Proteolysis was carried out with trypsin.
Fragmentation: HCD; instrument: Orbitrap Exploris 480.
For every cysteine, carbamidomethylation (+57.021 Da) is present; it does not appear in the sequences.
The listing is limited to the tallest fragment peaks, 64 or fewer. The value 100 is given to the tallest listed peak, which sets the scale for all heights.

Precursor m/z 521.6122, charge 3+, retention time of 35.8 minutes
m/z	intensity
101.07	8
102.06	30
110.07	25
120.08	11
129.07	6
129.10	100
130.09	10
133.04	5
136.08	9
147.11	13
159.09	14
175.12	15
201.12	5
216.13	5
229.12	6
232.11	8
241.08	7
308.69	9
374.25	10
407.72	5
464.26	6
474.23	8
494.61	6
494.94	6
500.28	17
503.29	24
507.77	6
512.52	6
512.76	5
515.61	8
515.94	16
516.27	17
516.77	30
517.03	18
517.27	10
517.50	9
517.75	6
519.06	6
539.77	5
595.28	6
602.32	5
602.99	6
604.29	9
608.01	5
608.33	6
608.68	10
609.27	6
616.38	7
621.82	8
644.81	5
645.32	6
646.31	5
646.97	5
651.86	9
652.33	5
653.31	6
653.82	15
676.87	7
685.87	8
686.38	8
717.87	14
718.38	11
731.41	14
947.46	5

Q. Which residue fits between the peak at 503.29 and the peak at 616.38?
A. Gap of 113.09 observed, consistent with residue mass 113.08 for leucine or isoleucine (L/I).

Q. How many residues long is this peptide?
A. The peptide is 13 residues long.

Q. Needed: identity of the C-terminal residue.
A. R (arginine).

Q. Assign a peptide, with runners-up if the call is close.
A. KKVEAEM(+15.99)DLEAKR 99%

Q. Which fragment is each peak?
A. b2^2+ (129.10); immonium E (102.06); y4 (503.29); parent-NH3^3+ M+1 (516.27); parent-CH4SO^3+ (500.28); parent-NH3^3+ (515.94); y11^2+ (653.82); y1 (175.12); y12^2+ (717.87); y6 (731.41); y3 (374.25); y5^2+ (308.69); y10^2+ (604.29); y12-CH4SO^2+ (685.87); b8^2+ (474.23); parent-H2O^3+ (515.61); y5 (616.38); int. VE (229.12); y9-CH4SO^2+ (507.77); y11-H2O^2+ (644.81); b8 (947.46); y9^2+ (539.77); int. VE-CO (201.12)

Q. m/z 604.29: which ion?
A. The signal at m/z 604.29 corresponds to y10^2+, namely the last 10 residues (EAEMDLEAKR), charge 2+.

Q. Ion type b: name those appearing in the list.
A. b2 and b8.